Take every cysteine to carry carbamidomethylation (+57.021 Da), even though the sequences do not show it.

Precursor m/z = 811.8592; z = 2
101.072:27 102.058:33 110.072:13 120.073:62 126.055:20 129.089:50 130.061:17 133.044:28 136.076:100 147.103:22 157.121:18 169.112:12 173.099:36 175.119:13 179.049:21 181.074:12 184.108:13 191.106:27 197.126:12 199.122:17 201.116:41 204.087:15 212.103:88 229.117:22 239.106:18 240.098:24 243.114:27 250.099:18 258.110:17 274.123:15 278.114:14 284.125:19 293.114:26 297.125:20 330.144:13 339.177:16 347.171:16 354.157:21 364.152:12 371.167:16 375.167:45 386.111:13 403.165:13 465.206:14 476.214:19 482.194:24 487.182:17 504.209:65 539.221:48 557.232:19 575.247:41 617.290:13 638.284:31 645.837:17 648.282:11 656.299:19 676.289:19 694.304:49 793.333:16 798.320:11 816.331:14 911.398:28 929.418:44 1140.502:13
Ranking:
1. EQGGQGVCLPNYEAT | 99%
Calculated monoisotopic mass: 1621.7042 Da | Precursor mass error: -0.2 ppm | Bonds covered: 7 of 14 | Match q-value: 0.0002 | Protein's organism: Homo sapiens | Termini: one end was not made by the enzyme | Residues whose order the peaks leave open: E1-Q2, G3-G6, P10-N11, Y12-E13, A14-T15
Annotation: Imm-Y 136.076, internal PNYE 504.209, y6 694.304, b6-H2O 539.221, internal PNY 375.167, b9 929.418, internal PNYEA 575.247, b7-H2O 638.284, Imm-C(cam) 133.044, b9-H2O 911.398, Imm-Q 101.072, y2 191.106, b2-H2O 240.098, b5-H2O 482.194, y6-H2O 676.289, b6 557.232, b7 656.299, b2 258.110, internal QGGQ 371.167, b8 816.331, y4-H2O 465.206, b11 1140.502, internal YEA 364.152, b8-H2O 798.320

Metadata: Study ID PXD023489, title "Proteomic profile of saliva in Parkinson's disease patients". This one is from Homo sapiens. Digestion protease: trypsin. Instrument for these spectra: Q Exactive.